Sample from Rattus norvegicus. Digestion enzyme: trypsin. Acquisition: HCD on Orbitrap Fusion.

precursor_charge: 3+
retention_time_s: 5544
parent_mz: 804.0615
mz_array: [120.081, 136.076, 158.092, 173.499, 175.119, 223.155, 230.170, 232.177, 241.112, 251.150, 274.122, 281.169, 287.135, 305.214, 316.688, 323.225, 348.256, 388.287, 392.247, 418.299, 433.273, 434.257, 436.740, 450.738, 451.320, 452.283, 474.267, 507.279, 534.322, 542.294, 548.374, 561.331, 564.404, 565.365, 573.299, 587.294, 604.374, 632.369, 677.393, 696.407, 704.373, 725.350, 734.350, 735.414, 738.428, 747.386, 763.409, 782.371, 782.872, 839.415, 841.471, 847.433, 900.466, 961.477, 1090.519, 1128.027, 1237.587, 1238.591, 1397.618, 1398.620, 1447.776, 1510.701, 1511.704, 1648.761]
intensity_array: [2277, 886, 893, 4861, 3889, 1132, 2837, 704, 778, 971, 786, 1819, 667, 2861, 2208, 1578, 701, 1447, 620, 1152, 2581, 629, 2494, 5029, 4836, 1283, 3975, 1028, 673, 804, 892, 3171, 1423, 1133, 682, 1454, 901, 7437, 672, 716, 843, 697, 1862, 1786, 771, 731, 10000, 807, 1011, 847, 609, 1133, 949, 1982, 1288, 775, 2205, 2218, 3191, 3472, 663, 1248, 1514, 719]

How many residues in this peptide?
Residues: 17.

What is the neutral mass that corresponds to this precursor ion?
2409.163 Da, from (m/z − 1.00728) × 3.

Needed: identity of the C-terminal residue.
R, arginine.

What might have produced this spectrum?
1. (+304.21)-QQAMHLC(+57.02)FENLMEGIER - 99%

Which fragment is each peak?
120.08: Imm-F, 158.09: y1-NH3, 175.12: y1, 223.16: int. HL-CO, 251.15: int. HL, 274.12: int. LC(+57.02), 287.14: y2-NH3, 305.21: cleaved tag, 433.27: b1, 450.74: b5++, 474.27: y4, 507.28: b6++, 561.33: b2, 587.29: b7++, 604.37: a3, 632.37: b3, 725.35: b9++, 734.35: y6, 735.41: a4, 763.41: b4, 782.37: b10++, 782.87: b10++ iso1, 847.43: y7, 900.47: b5, 961.48: y8, 1090.52: y9, 1237.59: y10, 1238.59: y10 iso1, 1397.62: y11, 1398.62: y11 iso1, 1510.70: y12, 1511.70: y12 iso1

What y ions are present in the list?
y1, y4, y6, y7, y8, y9, y10, y11 and y12.

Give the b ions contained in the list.
b1, b2, b3, b4, b5, b6, b7, b9 and b10.